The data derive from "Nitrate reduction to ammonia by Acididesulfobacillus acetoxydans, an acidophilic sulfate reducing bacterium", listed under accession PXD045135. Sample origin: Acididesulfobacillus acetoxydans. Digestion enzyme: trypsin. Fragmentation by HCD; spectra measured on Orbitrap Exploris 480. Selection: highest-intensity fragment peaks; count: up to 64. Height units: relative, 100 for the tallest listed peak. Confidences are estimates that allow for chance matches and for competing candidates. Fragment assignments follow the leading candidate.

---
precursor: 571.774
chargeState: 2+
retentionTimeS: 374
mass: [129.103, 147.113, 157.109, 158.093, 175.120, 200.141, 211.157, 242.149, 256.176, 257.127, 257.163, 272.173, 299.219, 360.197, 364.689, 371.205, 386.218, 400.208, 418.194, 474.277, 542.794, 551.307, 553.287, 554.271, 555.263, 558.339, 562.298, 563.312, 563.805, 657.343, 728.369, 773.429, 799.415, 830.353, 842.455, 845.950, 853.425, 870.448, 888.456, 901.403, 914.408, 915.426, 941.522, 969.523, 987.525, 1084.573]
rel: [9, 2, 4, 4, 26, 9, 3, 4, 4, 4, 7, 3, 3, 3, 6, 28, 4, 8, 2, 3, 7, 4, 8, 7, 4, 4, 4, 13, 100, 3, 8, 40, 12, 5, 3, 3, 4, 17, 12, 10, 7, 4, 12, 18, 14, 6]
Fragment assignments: {"y1-H2O": 157.109, "y1-NH3": 158.093, "y1": 175.120, "b2": 242.149, "y7": 830.353, "y8": 901.403}
Peptide call: IQANMDASHR 90%
Modified residues: none
Formula: C45H75N17O16S
Intensity explained: 11%
Bond coverage: 3 of 9
Source protein: Peptide chain release factor 3 (prfC, A0A8S0Y386)
Protein positions: 324-333
Organism: Acididesulfobacillus acetoxydans
Precursor neutral mass: 1141.533 Da
Residues the ladder does not order: I1-Q2, N4-H9